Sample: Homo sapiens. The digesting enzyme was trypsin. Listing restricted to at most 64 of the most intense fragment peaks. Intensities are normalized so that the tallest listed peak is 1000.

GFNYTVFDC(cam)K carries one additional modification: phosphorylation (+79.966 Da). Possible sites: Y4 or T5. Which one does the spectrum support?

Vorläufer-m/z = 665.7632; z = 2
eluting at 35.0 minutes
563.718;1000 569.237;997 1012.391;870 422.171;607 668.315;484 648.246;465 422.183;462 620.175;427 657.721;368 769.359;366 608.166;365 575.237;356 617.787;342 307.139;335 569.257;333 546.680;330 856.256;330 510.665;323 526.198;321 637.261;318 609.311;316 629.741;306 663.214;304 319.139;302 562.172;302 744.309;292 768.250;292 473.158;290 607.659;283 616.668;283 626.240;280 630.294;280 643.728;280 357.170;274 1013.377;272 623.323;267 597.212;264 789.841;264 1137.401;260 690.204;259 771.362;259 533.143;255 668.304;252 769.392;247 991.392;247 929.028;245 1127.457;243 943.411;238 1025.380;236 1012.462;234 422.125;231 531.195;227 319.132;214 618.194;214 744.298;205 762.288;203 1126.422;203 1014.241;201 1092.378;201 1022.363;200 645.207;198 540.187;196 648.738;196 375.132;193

The modification is assigned to Y4: GFNY(ph)TVFDC(cam)K. Localization to Y4 is in line with b4 at 562.172 and y6 at 769.359; localization to T5 is not.

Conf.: almost certain
Fragment annotation:
- y8²⁺, 563.718
- y4, 569.237
- y7, 1012.391
- y3, 422.171
- y6, 769.359
- y2, 307.139
- y9²⁺, 637.261
- b5, 663.214
- b3, 319.139
- b4, 562.172
- y5, 668.304
- b6, 762.288
- y8, 1126.422
- b5-H2O, 645.207